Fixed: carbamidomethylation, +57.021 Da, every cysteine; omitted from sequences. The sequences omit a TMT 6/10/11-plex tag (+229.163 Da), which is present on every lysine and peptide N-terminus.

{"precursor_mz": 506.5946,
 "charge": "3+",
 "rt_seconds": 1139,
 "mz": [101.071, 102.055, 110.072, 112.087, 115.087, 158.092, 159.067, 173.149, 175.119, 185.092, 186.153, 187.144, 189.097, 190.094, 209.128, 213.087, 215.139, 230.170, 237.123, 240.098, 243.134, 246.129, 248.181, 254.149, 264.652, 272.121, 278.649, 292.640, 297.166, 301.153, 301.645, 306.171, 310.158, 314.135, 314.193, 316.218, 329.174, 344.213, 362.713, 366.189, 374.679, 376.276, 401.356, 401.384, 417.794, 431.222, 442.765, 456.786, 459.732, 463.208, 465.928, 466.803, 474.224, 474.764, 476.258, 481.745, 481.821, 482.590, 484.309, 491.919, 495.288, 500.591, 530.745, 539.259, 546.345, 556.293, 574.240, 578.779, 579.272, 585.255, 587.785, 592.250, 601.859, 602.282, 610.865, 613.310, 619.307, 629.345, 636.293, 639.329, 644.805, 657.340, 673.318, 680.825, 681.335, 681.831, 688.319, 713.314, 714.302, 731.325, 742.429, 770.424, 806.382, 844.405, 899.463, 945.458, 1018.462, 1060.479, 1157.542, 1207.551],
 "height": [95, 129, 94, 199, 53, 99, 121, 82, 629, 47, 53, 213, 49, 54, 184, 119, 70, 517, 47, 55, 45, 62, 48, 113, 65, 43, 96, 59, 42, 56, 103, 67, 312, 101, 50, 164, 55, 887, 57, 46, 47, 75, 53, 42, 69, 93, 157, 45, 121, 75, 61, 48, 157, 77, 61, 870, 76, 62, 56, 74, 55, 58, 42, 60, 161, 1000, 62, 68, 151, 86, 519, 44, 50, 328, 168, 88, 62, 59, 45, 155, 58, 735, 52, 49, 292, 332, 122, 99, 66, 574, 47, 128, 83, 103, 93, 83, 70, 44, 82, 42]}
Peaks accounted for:
556.29 → b(3)
344.21 → b(1)
481.75 → y(7)++
657.34 → b(4)
175.12 → y(1)
731.33 → y(5)-NH3
587.79 → y(9)++
230.17 → whole tag
602.28 → y(4)-NH3
310.16 → y(4)++
187.14 → internal-TI-CO
112.09 → imm R-NH3
316.22 → a(1)
474.22 → y(3)-NH3
639.33 → b(4)-H2O
579.27 → y(9)-NH3++
102.06 → imm E
770.42 → b(5)
213.09 → internal-PD
301.65 → y(4)-NH3++
844.41 → y(6)-NH3
314.14 → internal-PDT
158.09 → y(1)-NH3
101.07 → imm Q
431.22 → y(6)++
899.46 → b(6)
945.46 → y(7)-NH3
1157.54 → y(9)-NH3
215.14 → internal-TI
578.78 → y(9)-H2O++
574.24 → internal-EQCR
246.13 → y(3)++
619.31 → y(4)
539.26 → y(8)++
629.35 → a(4)
500.59 → precursor-H2O+++
314.19 → y(2)-NH3
185.09 → internal-PD-CO
374.68 → y(5)++
742.43 → a(5)
243.13 → internal-IE
1060.48 → y(8)-NH3
530.75 → y(8)-NH3++
Best candidate: NPDTIEQCRR
Confidence: very high
Other contenders: none
Modified residues: only the fixed ones; Formula: C58[13C]4H105N20[15N]O21S; Monoisotopic mass: 1516.7619 Da; Explained intensity: 67%; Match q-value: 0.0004; Source protein: Endoplasmic reticulum-Golgi intermediate compartment protein (Ergic3, D3ZU83); Protein positions: 230-239; Species: Rattus norvegicus

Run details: Organism(s): Rattus norvegicus. The enzyme used for digestion was trypsin. Fragmentation: HCD; instrument: Q Exactive.